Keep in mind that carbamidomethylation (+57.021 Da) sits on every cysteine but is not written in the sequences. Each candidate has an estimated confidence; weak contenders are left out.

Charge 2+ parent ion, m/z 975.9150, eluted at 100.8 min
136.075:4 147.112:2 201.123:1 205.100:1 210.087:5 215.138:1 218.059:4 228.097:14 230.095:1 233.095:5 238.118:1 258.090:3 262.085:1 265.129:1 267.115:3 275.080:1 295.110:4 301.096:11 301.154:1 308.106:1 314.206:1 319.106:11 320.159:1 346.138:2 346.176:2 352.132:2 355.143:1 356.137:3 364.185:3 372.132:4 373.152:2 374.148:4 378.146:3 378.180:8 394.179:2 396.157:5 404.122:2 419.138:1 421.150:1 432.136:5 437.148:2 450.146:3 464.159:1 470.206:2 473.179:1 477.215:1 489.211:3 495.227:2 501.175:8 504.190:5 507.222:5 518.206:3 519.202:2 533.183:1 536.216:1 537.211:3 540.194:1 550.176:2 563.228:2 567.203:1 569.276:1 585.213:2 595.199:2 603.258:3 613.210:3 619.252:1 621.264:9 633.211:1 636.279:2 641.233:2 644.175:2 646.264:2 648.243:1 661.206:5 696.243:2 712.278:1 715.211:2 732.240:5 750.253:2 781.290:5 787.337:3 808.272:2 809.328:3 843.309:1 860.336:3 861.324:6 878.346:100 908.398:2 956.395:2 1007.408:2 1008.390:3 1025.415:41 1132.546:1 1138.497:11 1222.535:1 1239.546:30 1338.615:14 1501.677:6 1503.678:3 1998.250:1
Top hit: GCTMYVTLFPCNECAK
Probability correct: 0.99
Next best: none
Formula: C82H127N21O26S4
Error: +0.5 ppm
Intensity explained: 78%
Bonds covered: 13 of 15
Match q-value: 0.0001
Fragment ions: y(7) 878.346, y(8) 1025.415, y(10) 1239.546, y(11) 1338.615, b(3) 319.106, y(9) 1138.497, b(3)-H2O 301.096, y(5) 621.264, internal-PCNE 501.175, y(3) 378.180, y(12) 1501.677, y(7)-NH3 861.324, internal-PCNEC 661.206, y(4) 507.222, internal-TM 233.095, b(4)-H2O 432.136, internal-PCNECA 732.240, y(6) 781.290, internal-TMY 396.157, imm. Y 136.075, b(2) 218.059, internal-PCN 372.132, internal-MY 295.110, b(4) 450.146, b(5) 613.210, y(8)-NH3 1008.390, internal-PC 258.090, y(7)-H2O 860.336, internal-MY-CO 267.115, y(4)-H2O 489.211, internal-YVT 364.185, internal-TMY-H2O 378.146, y(5)-H2O 603.258, y(8)-H2O 1007.408, internal-CNE 404.122, b(8)-H2O 908.398, y(1) 147.112, internal-FPCN 519.202, internal-TMYV 495.227, internal-YVT-H2O 346.176, b(5)-H2O 595.199, internal-MYV 394.179, a(5) 585.213, y(2)-NH3 201.123, internal-TM-CO 205.100, internal-PC-CO 230.095, internal-TL 215.138, internal-CT 262.085, internal-CN 275.080, b(6) 712.278, internal-VTL 314.206

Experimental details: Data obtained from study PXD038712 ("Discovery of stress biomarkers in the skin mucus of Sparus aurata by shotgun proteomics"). Sample from Sparus aurata. Recorded for this sample: material: skin mucus; treatment: hypoxia. The sample was digested using trypsin. The experiment used Q Exactive as its mass spectrometer.